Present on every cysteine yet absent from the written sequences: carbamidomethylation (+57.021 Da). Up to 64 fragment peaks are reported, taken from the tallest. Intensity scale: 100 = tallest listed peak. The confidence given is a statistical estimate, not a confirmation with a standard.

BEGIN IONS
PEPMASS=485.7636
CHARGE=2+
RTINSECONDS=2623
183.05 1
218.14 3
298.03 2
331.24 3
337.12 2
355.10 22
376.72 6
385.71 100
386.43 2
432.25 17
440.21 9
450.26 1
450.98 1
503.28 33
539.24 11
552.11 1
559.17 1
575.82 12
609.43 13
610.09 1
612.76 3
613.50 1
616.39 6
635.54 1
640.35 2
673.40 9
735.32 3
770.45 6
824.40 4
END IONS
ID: [+27.9949]-GDPGLATIAK
Est. probability: 0.85
Runners-up: none
Modified residues: formylation on the N-terminus
Monoisotopic mass: 969.5131 Da
Mass error: -0.5 ppm
Bond coverage: 8 of 9
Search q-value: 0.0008
Organism: Mus musculus
Observed mass: 969.513 Da
Order not shown by the fragments: G1-D2
Assignments:
183.05 b2-H2O
218.14 y2
298.03 b3
331.24 y3
337.12 b4-H2O
355.10 b4
376.72 y8-H2O^2
385.71 y8^2
432.25 y4
440.21 a5
503.28 y5
539.24 b6
616.39 y6
640.35 b7
673.40 y7
735.32 b8-H2O
770.45 y8
824.40 b9

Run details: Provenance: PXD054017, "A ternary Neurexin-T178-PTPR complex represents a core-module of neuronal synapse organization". Organisms in this study: Mus musculus and Rattus norvegicus. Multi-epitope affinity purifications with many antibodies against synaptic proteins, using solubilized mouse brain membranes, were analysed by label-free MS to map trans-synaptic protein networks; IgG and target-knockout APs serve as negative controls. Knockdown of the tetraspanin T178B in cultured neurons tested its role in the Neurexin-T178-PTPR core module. Experimental condition: material: brain membrane fraction; treatment: affinity purification with anti-GBRA1; method: Orbitrap Elite, CID top10. Cleavage enzyme: trypsin. The fragment scans are low resolution (about ±0.5 m/z).